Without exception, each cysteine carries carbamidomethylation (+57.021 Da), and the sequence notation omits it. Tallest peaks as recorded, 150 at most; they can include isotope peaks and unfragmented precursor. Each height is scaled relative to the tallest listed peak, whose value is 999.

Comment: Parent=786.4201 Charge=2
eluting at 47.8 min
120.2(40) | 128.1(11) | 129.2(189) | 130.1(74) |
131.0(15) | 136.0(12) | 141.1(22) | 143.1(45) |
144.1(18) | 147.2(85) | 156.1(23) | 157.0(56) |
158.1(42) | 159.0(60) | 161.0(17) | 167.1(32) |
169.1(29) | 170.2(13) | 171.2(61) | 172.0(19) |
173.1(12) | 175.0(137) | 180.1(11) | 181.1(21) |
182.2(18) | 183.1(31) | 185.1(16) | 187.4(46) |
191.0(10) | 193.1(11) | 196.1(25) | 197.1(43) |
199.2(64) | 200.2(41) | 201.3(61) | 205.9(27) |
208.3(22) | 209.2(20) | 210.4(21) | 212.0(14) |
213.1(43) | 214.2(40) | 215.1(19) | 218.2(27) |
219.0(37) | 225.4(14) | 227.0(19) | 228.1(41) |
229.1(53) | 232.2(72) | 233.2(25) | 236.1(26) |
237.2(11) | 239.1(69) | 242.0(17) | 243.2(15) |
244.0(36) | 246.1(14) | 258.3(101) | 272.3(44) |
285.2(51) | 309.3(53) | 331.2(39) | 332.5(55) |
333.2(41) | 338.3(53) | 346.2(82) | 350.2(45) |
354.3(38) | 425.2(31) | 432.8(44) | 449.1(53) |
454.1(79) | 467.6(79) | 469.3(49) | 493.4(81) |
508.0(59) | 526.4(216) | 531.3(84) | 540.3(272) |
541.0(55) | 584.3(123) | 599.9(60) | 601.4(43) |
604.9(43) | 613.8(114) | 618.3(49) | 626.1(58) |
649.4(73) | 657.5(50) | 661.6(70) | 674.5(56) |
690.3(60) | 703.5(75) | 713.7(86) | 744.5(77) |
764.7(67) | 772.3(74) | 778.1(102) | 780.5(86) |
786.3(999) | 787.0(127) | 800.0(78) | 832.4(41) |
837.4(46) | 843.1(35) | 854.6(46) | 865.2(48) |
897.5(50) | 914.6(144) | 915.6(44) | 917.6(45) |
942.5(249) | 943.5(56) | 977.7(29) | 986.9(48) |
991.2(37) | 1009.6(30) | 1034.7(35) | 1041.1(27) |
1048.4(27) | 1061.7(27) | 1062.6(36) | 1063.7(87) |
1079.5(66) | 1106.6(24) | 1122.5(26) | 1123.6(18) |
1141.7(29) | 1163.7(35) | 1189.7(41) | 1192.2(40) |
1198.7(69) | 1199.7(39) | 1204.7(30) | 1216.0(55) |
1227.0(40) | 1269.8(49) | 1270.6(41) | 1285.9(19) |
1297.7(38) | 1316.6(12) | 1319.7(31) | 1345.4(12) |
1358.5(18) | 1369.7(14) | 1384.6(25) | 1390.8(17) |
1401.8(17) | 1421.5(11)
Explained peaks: y1 +K 147.2 | y3 +AQ 346.2 | y4 +F 493.4 | y10 1189.7 | b6 772.3 | b8 +GI 942.5 | b9 +H 1079.5 | b9++ 540.3 | b10++ +F 613.8 | b11 +A 1297.7 | b12++ +Q 713.7 | b2-H2O 236.1 | b9-NH3 1062.6 | a1 129.2 | immonium F 120.2 | b8 iso1 943.5
Best candidate: RPELFEGIHFAQK - 99%
Intensity explained: 18%; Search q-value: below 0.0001; Residues the ladder does not order: R1-E3, L4-E6, G7-I8

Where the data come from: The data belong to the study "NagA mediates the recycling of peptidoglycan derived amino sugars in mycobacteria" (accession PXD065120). The sample derives from Mycolicibacterium smegmatis. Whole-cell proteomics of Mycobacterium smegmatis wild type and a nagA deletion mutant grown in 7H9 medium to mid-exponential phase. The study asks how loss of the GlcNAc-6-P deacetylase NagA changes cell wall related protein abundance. Conditions of this sample: material: whole cells; medium: Middlebrook 7H9; time: mid-exponential phase (OD600 0.8); genotype: wild type. The protease here was trypsin. The spectra were recorded on Orbitrap Fusion. The fragment scans are low resolution (about ±0.5 m/z).